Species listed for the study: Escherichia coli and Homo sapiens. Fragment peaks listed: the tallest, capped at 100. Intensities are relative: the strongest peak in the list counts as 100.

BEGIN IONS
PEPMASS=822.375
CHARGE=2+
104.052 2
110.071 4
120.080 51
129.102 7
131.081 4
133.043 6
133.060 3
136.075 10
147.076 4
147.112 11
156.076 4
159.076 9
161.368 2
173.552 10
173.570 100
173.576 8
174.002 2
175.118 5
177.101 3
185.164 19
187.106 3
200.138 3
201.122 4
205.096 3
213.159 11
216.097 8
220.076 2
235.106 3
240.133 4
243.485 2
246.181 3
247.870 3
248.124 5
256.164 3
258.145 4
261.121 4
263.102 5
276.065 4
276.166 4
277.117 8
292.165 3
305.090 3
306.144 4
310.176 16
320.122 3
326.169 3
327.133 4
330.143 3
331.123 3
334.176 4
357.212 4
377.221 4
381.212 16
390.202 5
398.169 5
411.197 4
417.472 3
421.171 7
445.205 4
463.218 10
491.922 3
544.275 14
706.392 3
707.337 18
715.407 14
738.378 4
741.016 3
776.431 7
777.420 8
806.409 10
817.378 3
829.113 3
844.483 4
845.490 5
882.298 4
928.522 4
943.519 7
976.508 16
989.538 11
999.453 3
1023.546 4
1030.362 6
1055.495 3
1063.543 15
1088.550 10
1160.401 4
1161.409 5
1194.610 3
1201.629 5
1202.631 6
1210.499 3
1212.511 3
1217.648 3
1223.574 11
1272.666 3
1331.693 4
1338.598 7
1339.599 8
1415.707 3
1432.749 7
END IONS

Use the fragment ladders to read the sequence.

With m/z 822.375 and charge 2+, the precursor has a neutral mass of 1642.735 Da.

y ions, from the C-terminus, starting at water plus a proton (19.018):
y1 147.112: +128.094 = K
y2 310.176: +163.064 = Y
y3 381.212: +71.036 = A
y4 544.275: +163.063 = Y
y5 707.337: +163.062 = Y
y6 806.409: +99.072 = V
y8 976.508: +170.099 = a gap (could be A + V, or G + L/I, in either order)
y9 1063.543: +87.035 = S
y10 1223.574: +160.031 = C(+57.02)
y11 1338.598: +115.024 = D
Delta (MH+ - last y): 305.14 = a gap, left open

For the b series, read from the N-terminus and start from a proton (1.007):
b2 159.076: +158.069 = a gap (could be A + S, or G + T, in either order)
b3 306.144: +147.068 = F
b4 421.171: +115.027 = D

Together the steps give [158.069 Da]FDC[Carbamidomethyl]S[170.099 Da]VYYAYK, with each open stretch written as its mass.

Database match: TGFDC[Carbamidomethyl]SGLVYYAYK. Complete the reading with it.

158.069 Da is TG, whose residues add up to 158.069.
170.099 Da is GL, whose residues add up to 170.106.
Its calculated mass is 1642.734 Da, and the precursor gives 1642.735.

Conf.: secure
Interpreted peaks:
| m/z | ion |
|---|---|
| 120.080 | immonium F |
| 129.102 | y1-H2O |
| 131.081 | a2 |
| 133.043 | immonium C(cam) |
| 136.075 | immonium Y |
| 147.112 | y1 |
| 159.076 | b2 |
| 240.133 | internal SGL-H2O |
| 258.145 | internal SGL |
| 292.165 | y2-H2O |
| 305.090 | internal C[Carbamidomethyl]SG |
| 306.144 | b3 |
| 310.176 | y2 |
| 320.122 | internal GFD |
| 357.212 | internal SGLV |
| 381.212 | y3 |
| 398.169 | internal YYA |
| 421.171 | b4 |
| 544.275 | y4 |
| 707.337 | y5 |
| 806.409 | y6 |
| 976.508 | y8 |
| 1063.543 | y9 |
| 1223.574 | y10 |
| 1338.598 | y11 |
| 1339.599 | y11 iso1 |